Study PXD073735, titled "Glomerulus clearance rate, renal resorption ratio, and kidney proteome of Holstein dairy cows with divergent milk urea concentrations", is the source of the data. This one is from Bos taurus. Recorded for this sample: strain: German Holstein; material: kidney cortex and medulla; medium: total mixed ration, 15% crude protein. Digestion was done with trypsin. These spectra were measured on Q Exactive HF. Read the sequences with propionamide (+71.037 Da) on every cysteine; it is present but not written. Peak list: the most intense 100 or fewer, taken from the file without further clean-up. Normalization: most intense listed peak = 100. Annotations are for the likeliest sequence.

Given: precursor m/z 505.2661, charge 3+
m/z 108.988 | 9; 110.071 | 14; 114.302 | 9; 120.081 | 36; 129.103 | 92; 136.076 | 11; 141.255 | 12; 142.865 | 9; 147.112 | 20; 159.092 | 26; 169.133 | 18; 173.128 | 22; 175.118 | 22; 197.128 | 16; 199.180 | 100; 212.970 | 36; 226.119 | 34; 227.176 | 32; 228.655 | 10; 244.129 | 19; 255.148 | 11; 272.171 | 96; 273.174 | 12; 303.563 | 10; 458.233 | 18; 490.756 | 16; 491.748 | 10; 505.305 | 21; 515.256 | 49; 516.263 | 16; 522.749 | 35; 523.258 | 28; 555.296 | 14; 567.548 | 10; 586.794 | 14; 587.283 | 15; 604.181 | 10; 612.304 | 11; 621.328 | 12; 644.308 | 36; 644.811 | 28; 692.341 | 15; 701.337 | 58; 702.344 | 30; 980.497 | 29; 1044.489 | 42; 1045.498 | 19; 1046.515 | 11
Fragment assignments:
ion	m/z
y1	175.118
y2	272.171
y4	458.233
y5	515.256
y6	701.337
y9	1044.489
y9^2+	522.749
y10^2+	586.794
y11^2+	644.308
b2	227.176
y2-NH3	255.148
y9-CH4SO	980.497
y12-NH3^2+	692.341
a2	199.180
int PV-CO	169.133
int PV	197.128
int DK	244.129
immonium W	159.092
y2 isotope	273.174
y5 isotope	516.263
y11^2+ isotope	644.811
y6 isotope	702.344
y9 isotope	1045.498
Candidate: LLDKPVM[Oxidation]WGGEPR - 99%
Mods: oxidation on M7 | Formula: C68H108N18O19S | Calculated monoisotopic mass: 1512.7759 Da | Precursor mass error: +0.4 ppm | Explained intensity: 61% | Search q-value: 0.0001 | Order not fixed by the main ion series: P5-M7, G10-E11